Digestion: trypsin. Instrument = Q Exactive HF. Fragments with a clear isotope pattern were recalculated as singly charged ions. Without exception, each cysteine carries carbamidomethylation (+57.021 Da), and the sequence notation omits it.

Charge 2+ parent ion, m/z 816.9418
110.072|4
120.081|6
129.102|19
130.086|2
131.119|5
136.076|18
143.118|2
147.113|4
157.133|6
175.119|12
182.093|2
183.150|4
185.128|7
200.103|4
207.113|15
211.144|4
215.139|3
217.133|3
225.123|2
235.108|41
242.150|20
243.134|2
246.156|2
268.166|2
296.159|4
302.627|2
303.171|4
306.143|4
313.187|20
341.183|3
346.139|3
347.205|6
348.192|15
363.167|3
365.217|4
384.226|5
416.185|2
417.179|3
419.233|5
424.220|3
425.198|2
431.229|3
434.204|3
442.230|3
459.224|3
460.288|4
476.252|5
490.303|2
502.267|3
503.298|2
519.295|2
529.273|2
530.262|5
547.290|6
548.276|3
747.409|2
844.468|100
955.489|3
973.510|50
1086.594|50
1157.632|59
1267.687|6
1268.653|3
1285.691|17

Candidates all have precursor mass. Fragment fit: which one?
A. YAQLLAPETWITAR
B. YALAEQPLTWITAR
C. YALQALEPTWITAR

Answer: C
Tally of matched b and y ions: 10 for A, 10 for B and 14 for C.

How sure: confident
Peaks accounted for:
mz,ion
136.076,imm(Y)
157.133,int(AL-CO)
175.119,y1
185.128,int(AL)
200.103,int(QA)
207.113,a2
215.139,int(IT)
225.123,int(LE-H2O)
235.108,b2
242.150,int(LQ)
243.134,int(LE)
246.156,y2
313.187,int(ALQ)
347.205,y3
348.192,b3
384.226,int(ALQA)
442.230,int(QALE)
459.224,b4-NH3
460.288,y4
476.252,b4
502.267,int(TWIT)
519.295,a5
529.273,b5-H2O
530.262,b5-NH3
547.290,b5
747.409,y6
844.468,y7
973.510,y8
1086.594,y9
1157.632,y10
1267.687,y11-H2O
1285.691,y11